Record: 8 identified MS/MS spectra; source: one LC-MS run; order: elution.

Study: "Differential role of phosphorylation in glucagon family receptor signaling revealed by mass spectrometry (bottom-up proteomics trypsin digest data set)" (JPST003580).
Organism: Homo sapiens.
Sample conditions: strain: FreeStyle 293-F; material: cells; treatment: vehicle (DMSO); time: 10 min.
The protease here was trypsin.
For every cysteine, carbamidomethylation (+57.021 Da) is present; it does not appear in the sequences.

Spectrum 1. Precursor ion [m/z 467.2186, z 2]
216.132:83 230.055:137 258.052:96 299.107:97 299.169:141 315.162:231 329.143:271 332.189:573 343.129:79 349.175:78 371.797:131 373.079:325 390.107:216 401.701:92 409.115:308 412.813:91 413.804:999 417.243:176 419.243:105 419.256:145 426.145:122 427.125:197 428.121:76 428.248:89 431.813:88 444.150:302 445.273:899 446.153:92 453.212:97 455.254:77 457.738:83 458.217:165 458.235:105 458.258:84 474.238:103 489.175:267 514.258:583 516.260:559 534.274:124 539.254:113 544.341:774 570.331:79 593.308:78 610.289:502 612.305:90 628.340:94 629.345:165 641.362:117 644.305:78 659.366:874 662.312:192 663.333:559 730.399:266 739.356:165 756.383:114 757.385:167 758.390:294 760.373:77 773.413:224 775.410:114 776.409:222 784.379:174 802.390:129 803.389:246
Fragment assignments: y3 +NAK 332.189; y4 +I 445.273; y5 +V 544.341; y6 +D 659.366; y7 +N 773.413; b3 +CND 390.107; b4 +V 489.175; y3-NH3 315.162; y4-NH3 428.248; y6-H2O 641.362; y7-NH3 756.383; b2-NH3 258.052; b3-NH3 373.079; parent-H2O²⁺ 458.217; internal INA 299.169; internal NDV 329.143
What it could be:
1) CNDVINAK 90%
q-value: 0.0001
Source protein: WD repeat and HMG-box DNA-binding protein 1 (WDHD1, O75717)
Order taken from the database: N6-K8

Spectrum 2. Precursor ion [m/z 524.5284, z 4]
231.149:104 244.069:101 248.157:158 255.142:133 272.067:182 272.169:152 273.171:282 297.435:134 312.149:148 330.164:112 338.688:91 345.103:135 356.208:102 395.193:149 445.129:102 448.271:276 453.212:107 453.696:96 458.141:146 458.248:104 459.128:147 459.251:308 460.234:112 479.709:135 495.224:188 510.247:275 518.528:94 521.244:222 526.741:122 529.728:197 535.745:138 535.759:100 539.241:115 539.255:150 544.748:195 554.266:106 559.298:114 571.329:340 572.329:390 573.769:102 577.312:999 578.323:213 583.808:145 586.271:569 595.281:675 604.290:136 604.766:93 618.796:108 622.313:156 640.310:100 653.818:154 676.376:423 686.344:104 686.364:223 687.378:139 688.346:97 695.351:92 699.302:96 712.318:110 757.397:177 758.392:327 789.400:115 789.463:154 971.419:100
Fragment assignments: y2 +TK 248.157; y4 +TV 448.271; y5 +E 577.312; y6 +V 676.376; y6²⁺ 338.688; y7 +L 789.463; b6 539.255; b8 +LH 789.400; b8²⁺ 395.193; b10²⁺ +ET 510.247; b12²⁺ +ST 604.290; b13²⁺ +V 653.818; y5-H2O 559.298; b6-H2O 521.244; b11-H2O²⁺ 544.748; b12-H2O²⁺ 595.281; internal VET 330.164
What it could be:
1) LSGGHSLHETSTVLVETVTK 90%
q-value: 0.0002
Source protein: Filamin-C (FLNC, Q14315)
Order taken from the database: L1-S6, L7-H8, E9-T10, S11-T12, T17-V18, T19-K20

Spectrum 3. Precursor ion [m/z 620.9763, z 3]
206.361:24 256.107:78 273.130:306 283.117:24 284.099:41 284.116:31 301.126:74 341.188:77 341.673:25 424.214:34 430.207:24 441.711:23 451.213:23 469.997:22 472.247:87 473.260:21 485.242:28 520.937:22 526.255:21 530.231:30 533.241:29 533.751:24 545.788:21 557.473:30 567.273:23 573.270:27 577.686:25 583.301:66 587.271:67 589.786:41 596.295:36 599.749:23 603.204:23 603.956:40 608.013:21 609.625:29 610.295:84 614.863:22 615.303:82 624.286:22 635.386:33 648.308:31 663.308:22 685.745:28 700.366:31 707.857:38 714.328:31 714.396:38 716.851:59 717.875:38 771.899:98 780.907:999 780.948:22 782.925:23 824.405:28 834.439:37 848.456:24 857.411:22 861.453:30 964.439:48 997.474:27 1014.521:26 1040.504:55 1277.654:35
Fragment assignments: y4 472.247; y5 +D 587.271; y6 +L 700.366; y7²⁺ +F 424.214; y13²⁺ 780.907; y13³⁺ 520.937; b2 +NW 301.126; b7²⁺ 451.213; b8 +L 1014.521; y6-H2O²⁺ 341.673; y13-H2O²⁺ 771.899; b2-H2O 283.117; b2-NH3 284.099; b5-NH3 624.286; b8-NH3 997.474; a2 273.130; parent-NH3³⁺ 615.303; internal PSR 341.188
What it could be:
1) NWPSRPYLFLDSTHK 90%
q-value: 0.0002
Source protein: Unconventional myosin-Ib (MYO1B, O43795)
Order taken from the database: N1-W2, P3-Y7, S12-K15

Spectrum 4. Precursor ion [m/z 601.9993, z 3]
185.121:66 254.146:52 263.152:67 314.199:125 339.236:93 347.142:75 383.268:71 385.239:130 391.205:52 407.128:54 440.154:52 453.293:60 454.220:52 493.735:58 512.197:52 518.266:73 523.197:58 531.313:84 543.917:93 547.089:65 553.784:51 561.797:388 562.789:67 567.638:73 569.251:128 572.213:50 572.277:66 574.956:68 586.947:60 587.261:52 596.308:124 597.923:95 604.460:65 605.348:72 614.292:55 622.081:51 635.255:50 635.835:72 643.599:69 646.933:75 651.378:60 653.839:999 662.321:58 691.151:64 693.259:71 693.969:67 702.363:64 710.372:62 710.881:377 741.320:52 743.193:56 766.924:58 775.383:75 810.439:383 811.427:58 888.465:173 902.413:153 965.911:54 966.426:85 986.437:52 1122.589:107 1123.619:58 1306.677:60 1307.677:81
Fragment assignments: y7 775.383; y8 +L 888.465; y10 +PH 1122.589; y10²⁺ 561.797; y12 +PS 1306.677; y12²⁺ 653.839; y13²⁺ +L 710.372; y14²⁺ +L 766.924; y15²⁺ +S 810.439; b4 385.239; y11-H2O²⁺ 596.308; b3-H2O 254.146; y12 isotope 1307.677
What it could be:
1) AISLLPSPHLDEVGISR 90%
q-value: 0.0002
Source protein: FAST kinase domain-containing protein 1, mitochondrial (FASTKD1, Q53R41)
Order taken from the database: A1-I2, P6-S7, P8-H9, D11-R17

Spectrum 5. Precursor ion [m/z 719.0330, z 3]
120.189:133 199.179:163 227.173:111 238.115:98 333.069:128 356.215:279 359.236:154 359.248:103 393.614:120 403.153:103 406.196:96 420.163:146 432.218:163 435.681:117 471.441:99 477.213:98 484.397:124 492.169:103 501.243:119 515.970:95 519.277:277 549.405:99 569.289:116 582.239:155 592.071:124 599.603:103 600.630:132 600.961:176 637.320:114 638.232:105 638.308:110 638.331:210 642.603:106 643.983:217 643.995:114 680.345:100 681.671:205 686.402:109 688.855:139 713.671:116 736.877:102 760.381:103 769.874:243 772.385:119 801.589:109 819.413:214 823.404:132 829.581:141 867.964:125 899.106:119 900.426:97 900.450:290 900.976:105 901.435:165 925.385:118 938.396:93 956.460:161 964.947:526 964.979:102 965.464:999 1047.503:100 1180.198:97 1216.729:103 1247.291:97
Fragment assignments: y3 +ALR 359.236; y10²⁺ 637.320; y14³⁺ 600.630; b2 +LL 227.173; b3 +E 356.215; b4 +Y 519.277; a2 199.179; y14³⁺ isotope 600.961
What it could be:
1) LLEYVYTHWEHPLDALR 90%
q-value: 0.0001
Source protein: tRNA (32-2'-O)-methyltransferase regulator THADA (THADA, Q6YHU6)
Order taken from the database: V5-T7, H8-D14, A15-R17

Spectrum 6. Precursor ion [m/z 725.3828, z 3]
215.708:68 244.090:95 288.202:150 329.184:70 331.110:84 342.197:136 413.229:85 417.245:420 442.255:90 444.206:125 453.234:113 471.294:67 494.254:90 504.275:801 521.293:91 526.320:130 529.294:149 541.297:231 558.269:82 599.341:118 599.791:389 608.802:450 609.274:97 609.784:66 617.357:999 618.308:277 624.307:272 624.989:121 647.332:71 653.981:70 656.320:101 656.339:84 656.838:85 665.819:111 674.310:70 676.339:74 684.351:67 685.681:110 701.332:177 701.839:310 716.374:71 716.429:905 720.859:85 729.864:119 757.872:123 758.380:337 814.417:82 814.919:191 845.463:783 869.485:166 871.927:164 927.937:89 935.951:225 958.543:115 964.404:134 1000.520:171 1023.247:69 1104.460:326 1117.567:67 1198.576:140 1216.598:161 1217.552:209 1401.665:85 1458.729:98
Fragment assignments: y2 +LR 288.202; y3 +E 417.245; y4 +S 504.275; y5 +I 617.357; y6 +V 716.429; y7 +E 845.463; y8 +L 958.543; b8 869.485; b9 +M 1000.520; b11 +DT 1216.598; b11²⁺ 608.802; b13 +LE 1458.729; b13²⁺ 729.864; y5-H2O 599.341; y9-H2O²⁺ 521.293; b11-H2O 1198.576; b11-H2O²⁺ 599.791; b12-H2O²⁺ 656.339; b13-H2O²⁺ 720.859; b12-H2O²⁺ isotope 656.838
What it could be:
1) FILHSVTAMDTLEVISELR 99%
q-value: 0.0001
Source protein: Fanconi anemia group D2 protein (FANCD2, Q9BXW9)
Order taken from the database: F1-A8, D10-T11, L18-R19

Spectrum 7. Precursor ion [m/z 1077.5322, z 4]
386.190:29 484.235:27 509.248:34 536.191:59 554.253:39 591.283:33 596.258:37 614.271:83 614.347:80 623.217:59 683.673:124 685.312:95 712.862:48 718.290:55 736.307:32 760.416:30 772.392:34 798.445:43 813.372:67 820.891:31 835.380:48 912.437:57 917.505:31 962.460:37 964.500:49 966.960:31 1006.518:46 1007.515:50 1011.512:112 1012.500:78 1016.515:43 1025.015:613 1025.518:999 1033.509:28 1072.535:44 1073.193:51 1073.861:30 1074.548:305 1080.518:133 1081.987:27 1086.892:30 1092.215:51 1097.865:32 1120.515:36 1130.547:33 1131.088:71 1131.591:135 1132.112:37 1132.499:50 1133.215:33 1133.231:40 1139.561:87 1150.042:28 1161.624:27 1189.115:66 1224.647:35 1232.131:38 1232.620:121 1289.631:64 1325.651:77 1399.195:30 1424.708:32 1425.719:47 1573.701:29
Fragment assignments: y18²⁺ 1025.015; y18³⁺ 683.673; y19²⁺ +V 1074.548; y20²⁺ +I 1131.088; y22²⁺ +SD 1232.131; y23²⁺ +D 1289.631; b7 614.271; b8 +A 685.312; b9 +Q 813.372; b10 +V 912.437; b11 +V 1011.512; b12 +Q 1139.561; b13 +W 1325.651; b14 +V 1424.708; y7-NH3 835.380; y18-NH3²⁺ 1016.515; b7-H2O 596.258; y18²⁺ isotope 1025.518; y20²⁺ isotope 1131.591; b14 isotope 1425.719
What it could be:
1) GSTPEAAAQVVQWVSFADSDIVPPASTWVFPTLGIM[+15.9949]HHNK 90%
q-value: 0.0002
Source protein: Elongation factor 1-gamma (EEF1G, P26641)
Order taken from the database: G1-A7, S15-A17, S19-D20, P23-K40

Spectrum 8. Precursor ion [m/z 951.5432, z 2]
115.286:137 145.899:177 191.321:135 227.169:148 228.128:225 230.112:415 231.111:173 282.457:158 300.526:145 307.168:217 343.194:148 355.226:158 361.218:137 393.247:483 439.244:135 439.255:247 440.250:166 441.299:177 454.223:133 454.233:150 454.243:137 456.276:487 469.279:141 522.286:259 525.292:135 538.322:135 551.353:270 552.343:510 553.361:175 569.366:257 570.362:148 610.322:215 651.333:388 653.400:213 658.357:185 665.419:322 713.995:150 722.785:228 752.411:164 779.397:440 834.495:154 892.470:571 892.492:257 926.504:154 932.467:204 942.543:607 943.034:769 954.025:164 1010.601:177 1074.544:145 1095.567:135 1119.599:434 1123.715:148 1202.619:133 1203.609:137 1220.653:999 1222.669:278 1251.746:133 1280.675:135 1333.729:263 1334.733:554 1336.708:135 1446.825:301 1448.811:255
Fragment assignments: y3 +FVK 393.247; y4 +E 522.286; y5 +E 651.333; y6 +Q 779.397; y7 +L 892.470; y9 +NL 1119.599; y10 +T 1220.653; y11 +L 1333.729; y12 +L 1446.825; b2 +QT 230.112; b3 +L 343.194; b4 +I 456.276; b5 +L 569.366; b9 1010.601; b10 +L 1123.715; b11 +Q 1251.746; y10-H2O 1202.619; y10-NH3 1203.609; y11-H2O²⁺ 658.357; b4-NH3 439.255; b5-H2O 551.353; b5-NH3 552.343; b6-NH3 665.419; parent-H2O²⁺ 942.543; parent-NH3²⁺ 943.034
What it could be:
1) QTLILLTNLLQEEFVK 99%
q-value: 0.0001
Source protein: Condensin-2 complex subunit D3 (NCAPD3, P42695)
Order taken from the database: Q1-T2, N8-L9, F14-K16